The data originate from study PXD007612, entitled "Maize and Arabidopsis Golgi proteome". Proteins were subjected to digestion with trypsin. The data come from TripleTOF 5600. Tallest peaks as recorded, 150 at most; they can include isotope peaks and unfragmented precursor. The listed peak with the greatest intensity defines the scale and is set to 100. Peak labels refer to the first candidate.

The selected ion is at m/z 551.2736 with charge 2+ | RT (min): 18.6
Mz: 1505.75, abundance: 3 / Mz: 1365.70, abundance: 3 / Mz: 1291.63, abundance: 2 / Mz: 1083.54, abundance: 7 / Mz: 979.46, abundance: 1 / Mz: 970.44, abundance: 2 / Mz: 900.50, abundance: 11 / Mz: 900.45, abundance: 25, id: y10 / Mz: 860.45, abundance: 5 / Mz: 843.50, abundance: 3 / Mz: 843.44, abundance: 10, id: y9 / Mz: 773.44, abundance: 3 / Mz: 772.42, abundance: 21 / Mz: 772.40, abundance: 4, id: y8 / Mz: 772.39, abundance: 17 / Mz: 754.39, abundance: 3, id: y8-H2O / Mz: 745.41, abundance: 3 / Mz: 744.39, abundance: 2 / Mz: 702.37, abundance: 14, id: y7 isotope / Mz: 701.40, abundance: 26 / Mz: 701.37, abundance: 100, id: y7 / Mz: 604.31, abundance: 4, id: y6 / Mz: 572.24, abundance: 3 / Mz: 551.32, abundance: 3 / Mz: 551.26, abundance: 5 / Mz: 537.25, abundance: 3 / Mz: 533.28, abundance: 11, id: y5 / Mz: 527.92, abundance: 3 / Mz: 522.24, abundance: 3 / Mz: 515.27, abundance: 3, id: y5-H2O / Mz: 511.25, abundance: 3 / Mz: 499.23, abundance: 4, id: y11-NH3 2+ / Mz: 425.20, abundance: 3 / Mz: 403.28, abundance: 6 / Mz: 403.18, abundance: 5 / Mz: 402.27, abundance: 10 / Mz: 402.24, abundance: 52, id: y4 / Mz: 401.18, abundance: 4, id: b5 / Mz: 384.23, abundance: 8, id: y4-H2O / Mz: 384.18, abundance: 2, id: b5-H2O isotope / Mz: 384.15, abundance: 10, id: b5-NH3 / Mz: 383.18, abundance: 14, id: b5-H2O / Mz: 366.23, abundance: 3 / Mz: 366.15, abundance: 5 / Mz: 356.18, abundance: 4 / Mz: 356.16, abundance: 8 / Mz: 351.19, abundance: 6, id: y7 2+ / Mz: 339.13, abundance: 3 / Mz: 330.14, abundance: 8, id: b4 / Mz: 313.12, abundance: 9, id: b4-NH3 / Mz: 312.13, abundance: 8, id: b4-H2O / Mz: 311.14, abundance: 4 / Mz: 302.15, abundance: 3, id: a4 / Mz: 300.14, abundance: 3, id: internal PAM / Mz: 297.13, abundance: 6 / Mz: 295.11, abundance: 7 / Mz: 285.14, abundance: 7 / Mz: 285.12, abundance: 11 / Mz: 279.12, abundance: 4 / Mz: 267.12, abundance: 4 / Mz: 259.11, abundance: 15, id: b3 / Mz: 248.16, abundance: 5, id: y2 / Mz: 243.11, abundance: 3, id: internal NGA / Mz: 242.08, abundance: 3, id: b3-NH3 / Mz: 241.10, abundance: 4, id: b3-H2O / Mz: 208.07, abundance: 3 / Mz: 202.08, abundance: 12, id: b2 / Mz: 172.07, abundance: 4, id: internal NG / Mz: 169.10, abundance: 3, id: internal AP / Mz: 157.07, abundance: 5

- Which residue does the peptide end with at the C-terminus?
  K, lysine.

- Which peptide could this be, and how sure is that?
  SNGAAPAMPGTK (firm)

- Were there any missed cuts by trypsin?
  It has none.

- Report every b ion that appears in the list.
  b2, b3, b4 and b5.

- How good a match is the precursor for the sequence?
  Theory gives m/z 551.2715; the error is then +3.8 ppm.